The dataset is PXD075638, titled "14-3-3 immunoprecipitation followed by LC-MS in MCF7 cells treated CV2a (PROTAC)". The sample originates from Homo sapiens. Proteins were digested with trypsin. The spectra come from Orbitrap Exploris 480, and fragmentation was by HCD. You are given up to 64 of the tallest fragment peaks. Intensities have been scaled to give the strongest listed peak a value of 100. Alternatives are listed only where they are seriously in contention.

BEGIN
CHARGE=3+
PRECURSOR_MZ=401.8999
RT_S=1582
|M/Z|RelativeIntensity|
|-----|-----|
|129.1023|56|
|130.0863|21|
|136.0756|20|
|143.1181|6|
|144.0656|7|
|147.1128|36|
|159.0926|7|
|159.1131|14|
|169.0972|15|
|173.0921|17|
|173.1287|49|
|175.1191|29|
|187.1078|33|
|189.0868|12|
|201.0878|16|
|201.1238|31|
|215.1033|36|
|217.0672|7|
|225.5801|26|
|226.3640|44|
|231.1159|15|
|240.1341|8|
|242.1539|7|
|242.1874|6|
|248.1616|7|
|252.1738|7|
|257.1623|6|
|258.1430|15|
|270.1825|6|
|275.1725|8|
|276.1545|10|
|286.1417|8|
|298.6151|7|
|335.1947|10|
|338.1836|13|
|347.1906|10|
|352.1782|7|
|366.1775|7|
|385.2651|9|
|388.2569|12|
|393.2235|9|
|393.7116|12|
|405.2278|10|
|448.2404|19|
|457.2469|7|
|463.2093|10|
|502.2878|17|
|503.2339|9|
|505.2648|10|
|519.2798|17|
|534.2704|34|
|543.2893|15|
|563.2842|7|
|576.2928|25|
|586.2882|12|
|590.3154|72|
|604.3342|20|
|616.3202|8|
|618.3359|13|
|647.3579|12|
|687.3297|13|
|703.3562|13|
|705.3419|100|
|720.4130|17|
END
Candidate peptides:
1. SLHLDHIIQK (prob. 0.99)
Mods: none | Share of listed intensity explained: 26% | Bond coverage: 6 of 9 | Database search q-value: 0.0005 | Protein match: Rapamycin-insensitive companion of mTOR (RICTOR, Q6R327) | Taxon: Homo sapiens | Specificity: one end was not made by the enzyme | Stretches of unproven order: S1-L2, L4-H6
Explained peaks: 129.1023 = y1-H2O, 130.0863 = y1-NH3, 147.1128 = y1, 173.1287 = a2, 201.1238 = b2, 257.1623 = y2-H2O, 258.1430 = y2-NH3, 275.1725 = y2, 335.1947 = y8^3+, 338.1836 = b3, 352.1782 = b6^2+, 388.2569 = y3, 502.2878 = y8^2+, 703.3562 = b6